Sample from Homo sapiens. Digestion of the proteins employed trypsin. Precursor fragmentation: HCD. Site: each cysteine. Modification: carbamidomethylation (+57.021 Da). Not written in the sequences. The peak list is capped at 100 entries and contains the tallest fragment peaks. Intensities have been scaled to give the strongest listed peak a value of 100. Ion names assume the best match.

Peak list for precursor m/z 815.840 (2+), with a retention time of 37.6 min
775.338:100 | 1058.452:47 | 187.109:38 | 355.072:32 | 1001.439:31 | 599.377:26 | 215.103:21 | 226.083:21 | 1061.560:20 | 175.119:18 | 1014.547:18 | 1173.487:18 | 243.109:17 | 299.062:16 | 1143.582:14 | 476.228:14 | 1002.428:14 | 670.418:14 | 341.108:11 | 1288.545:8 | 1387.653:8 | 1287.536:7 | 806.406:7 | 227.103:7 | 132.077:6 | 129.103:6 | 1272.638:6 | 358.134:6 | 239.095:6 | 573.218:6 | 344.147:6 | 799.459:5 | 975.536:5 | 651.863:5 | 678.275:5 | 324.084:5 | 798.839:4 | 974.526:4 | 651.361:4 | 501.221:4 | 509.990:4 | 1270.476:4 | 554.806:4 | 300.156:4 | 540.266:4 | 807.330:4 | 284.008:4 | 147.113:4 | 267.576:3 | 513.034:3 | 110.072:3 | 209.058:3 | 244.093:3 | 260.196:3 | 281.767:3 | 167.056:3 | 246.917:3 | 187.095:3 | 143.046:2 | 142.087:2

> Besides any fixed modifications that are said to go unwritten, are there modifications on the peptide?
No, there is none to report.

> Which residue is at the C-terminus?
R, arginine.

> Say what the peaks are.
175.119 [y1 +R] | 476.228 [y3 +WD] | 775.338 [y6 +PSD] | 1001.439 [y8 +PE] | 501.221 [y8^2+] | 1058.452 [y9 +G] | 1173.487 [y10 +D] | 1287.536 [y11 +N] | 215.103 [b2 +DV] | 344.147 [b3 +E] | 573.218 [b5 +ND] | 187.109 [a2] | 807.330 [p-17^2+] | 226.083 [internal EN-18] | 227.103 [internal PE] | 244.093 [internal EN] | 1288.545 [y11 13C]

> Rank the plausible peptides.
1) DVENDGPEPSDWDR, probability 0.99

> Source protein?
Serine/threonine-protein phosphatase 2A regulatory subunit B'' subunit alpha (PPP2R3A, Q06190), residues 1075 to 1088.

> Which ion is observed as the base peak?
The peak at m/z 775.338 belongs to y6, i.e. the last 6 residues (PSDWDR), charge 1+.